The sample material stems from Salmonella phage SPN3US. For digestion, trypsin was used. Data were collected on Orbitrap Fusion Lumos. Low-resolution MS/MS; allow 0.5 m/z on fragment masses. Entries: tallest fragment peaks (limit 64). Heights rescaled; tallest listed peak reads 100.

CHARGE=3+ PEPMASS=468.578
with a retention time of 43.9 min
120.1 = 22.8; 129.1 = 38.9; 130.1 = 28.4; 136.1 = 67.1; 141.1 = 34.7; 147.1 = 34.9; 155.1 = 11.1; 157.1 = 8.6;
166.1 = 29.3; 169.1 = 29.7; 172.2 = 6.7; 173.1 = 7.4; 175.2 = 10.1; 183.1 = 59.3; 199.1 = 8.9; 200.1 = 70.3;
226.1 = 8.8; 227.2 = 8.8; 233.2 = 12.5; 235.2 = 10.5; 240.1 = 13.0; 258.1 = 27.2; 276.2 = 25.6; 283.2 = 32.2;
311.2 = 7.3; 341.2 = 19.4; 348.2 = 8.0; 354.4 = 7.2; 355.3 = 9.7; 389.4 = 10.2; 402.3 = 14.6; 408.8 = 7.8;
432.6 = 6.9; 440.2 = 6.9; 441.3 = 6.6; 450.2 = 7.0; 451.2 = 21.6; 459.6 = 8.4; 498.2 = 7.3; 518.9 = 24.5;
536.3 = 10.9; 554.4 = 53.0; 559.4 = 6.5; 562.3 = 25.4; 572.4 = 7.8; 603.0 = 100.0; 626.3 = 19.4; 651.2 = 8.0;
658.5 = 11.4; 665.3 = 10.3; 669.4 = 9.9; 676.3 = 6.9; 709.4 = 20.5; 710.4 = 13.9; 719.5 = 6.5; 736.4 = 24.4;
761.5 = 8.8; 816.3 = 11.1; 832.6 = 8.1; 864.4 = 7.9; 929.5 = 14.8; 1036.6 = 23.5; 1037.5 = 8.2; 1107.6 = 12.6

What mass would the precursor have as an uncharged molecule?
1402.712 Da, obtained as 3 × (m/z − 1.00728).

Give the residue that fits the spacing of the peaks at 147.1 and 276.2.
The gap amounts to 129.1; the matching residue is glutamate (E) at residue mass 129.0.

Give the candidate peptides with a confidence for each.
AQPAGDKAEFIEK (99%)

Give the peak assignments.
imm. F 120.1 | y1-H2O 129.1 | y1 147.1 | a2 172.2 | b2-NH3 183.1 | b2 200.1 | y2 276.2 | y3 389.4 | y11^3 402.3 | y7^2 432.6 | y9^2 518.9 | y4 536.3 | y10^2 554.4 | y11^2 603.0 | y5 665.3 | y6-NH3 719.5 | y6 736.4 | y7 864.4 | y9 1036.6 | y9 isotope 1037.5 | y10 1107.6

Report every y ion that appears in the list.
y1, y2, y3, y4, y5, y6, y7, y9, y10 and y11.

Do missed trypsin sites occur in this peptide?
1 left uncut: after K7.

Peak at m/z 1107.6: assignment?
The signal at m/z 1107.6 corresponds to y10, namely the last 10 residues (AGDKAEFIEK), charge 1+.